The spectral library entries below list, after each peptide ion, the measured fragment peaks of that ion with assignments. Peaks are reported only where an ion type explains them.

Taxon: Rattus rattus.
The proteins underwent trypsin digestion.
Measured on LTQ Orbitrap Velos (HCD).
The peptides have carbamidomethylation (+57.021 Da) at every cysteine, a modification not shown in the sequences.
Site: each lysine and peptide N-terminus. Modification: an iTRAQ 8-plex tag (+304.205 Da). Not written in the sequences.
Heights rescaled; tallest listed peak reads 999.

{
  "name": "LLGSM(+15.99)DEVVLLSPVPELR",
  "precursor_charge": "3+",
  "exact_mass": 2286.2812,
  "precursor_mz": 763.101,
  "ms2": {"102.055": [90, "immonium E"], "157.098": [35, "internal-SP-CO"], "158.093": [32, "y1-NH3+"], "169.134": [96, "internal-PV-CO"], "171.149": [32, "internal-VV-CO"], "175.119": [194, "y1+"], "183.113": [29, "internal-LS-H2O"], "185.092": [30, "internal-SP"], "185.165": [64, "internal-VL-CO"], "197.129": [59, "internal-PV"], "199.145": [29, "internal-VV"], "199.180": [60, "internal-LL-CO"], "201.123": [80, "internal-LS"], "213.160": [58, "internal-VL"], "227.103": [128, "internal-PE"], "227.176": [59, "internal-LL"], "229.118": [27, "internal-EV"], "245.077": [171, "internal-DE"], "263.070": [55, "internal-M(+15.99)D"], "266.151": [37, "internal-SPV-H2O"], "271.177": [55, "y2-NH3+"], "284.161": [35, "internal-SPV"], "288.203": [384, "y2+"], "305.210": [63, "intact tag"], "314.208": [44, "internal-LLS"], "340.187": [91, "internal-PEL"], "344.145": [47, "internal-DEV"], "350.102": [36, "internal-SM(+15.99)D"], "390.224": [28, "y7-H2O++"], "390.300": [37, "a1+"], "392.114": [45, "internal-M(+15.99)DE"], "407.124": [109, "internal-GSM(+15.99)D"], "418.294": [649, "b1+"], "497.272": [294, "y4-NH3+"], "503.384": [34, "a2+"], "514.299": [440, "y4+"], "531.378": [569, "b2+"], "588.400": [170, "b3+"], "613.370": [55, "y5+"], "657.422": [56, "b4-H2O+"], "675.432": [133, "b4+"], "693.394": [30, "y6-NH3+"], "710.420": [973, "y6+"], "779.440": [61, "y7-H2O+"], "780.432": [41, "y7-NH3+"], "797.453": [999, "y7+"], "804.452": [29, "b5-H2O+"], "822.467": [187, "b5+"], "873.497": [70, "b6-CH4SO+"], "892.526": [143, "y8-H2O+"], "910.536": [533, "y8+"], "937.495": [236, "b6+"], "1002.538": [119, "b7-CH4SO+"], "1005.612": [82, "y9-H2O+"], "1023.622": [240, "y9+"], "1038.542": [31, "a7+"], "1066.537": [642, "b7+"], "1101.609": [85, "b8-CH4SO+"], "1104.677": [49, "y10-H2O+"], "1122.693": [108, "y10+"], "1137.609": [35, "a8+"], "1165.606": [398, "b8+"], "1200.681": [33, "b9-CH4SO+"], "1264.674": [81, "b9+"]}
}
Conf.: 99%

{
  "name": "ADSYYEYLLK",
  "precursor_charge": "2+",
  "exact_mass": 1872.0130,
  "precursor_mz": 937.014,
  "ms2": {"102.055": [49, "immonium E"], "136.076": [999, "immonium Y"], "305.209": [90, "intact tag"], "348.118": [67, "internal-DSY-H2O"], "348.252": [49, "a1+"], "366.130": [26, "internal-DSY"], "376.247": [369, "b1+"], "451.315": [62, "y1+"], "456.173": [37, "internal-YYE"], "491.274": [561, "b2+"], "550.311": [75, "a3+"], "560.297": [124, "b3-H2O+"], "578.306": [211, "b3+"], "713.375": [135, "a4+"], "723.360": [52, "b4-H2O+"], "741.371": [117, "b4+"], "876.440": [29, "a5+"], "904.427": [28, "b5+"], "1033.472": [28, "b6+"]}
}
Conf.: 99%

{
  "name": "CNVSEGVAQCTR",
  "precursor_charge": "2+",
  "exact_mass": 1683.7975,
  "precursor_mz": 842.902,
  "ms2": {"101.071": [130, "immonium Q"], "102.055": [97, "immonium E"], "112.087": [230, "immonium R-NH3"], "133.043": [355, "immonium C(cam)"], "158.093": [500, "y1-NH3+"], "175.119": [999, "y1+"], "259.141": [262, "y2-NH3+"], "276.166": [179, "y2+"], "305.209": [91, "intact tag"], "419.173": [224, "y3-NH3+"], "437.244": [145, "a1+"], "465.241": [245, "b1+"], "551.288": [93, "a2+"], "579.284": [367, "b2+"], "635.293": [134, "y5+"], "650.355": [70, "a3+"], "678.350": [121, "b3+"], "791.395": [132, "y7+"]}
}
Conf.: 99%

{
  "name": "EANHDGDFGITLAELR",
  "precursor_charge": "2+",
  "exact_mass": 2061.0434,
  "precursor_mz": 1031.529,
  "ms2": {"110.071": [405, "immonium H"], "112.087": [54, "immonium R-NH3"], "158.092": [198, "y1-NH3+"], "175.119": [586, "y1+"], "185.129": [33, "internal-LA"], "187.144": [86, "internal-IT-CO"], "197.129": [56, "internal-IT-H2O"], "201.087": [77, "internal-AE"], "215.139": [150, "internal-IT"], "252.110": [60, "internal-NH"], "253.094": [121, "internal-HD"], "254.150": [60, "internal-GIT-H2O"], "271.177": [162, "y2-NH3+"], "272.161": [48, "internal-GIT"], "286.176": [56, "internal-TLA"], "288.203": [656, "y2+"], "305.209": [64, "intact tag"], "314.171": [74, "internal-LAE"], "320.124": [38, "internal-GDF"], "367.136": [34, "internal-NHD"], "377.147": [46, "internal-GDFG"], "406.257": [141, "a1+"], "415.219": [35, "internal-TLAE"], "417.246": [51, "y3+"], "419.228": [35, "internal-FGIT"], "425.141": [89, "internal-HDGD"], "434.252": [999, "b1+"], "471.258": [40, "y4-NH3+"], "477.294": [67, "a2+"], "488.283": [86, "y4+"], "505.289": [250, "b2+"], "591.337": [60, "a3+"], "595.770": [54, "b8++"], "601.372": [70, "y5+"], "615.281": [29, "b9-H2O++"], "615.770": [62, "b9-NH3++"], "619.332": [354, "b3+"], "624.282": [253, "b9++"], "702.415": [89, "y6+"], "728.397": [70, "a4+"], "756.395": [70, "b4+"], "815.497": [33, "y7+"], "871.416": [61, "b5+"], "872.520": [96, "y8+"], "1019.589": [290, "y9+"], "1043.467": [47, "b7+"], "1191.642": [106, "y11+"]}
}
Conf.: 99%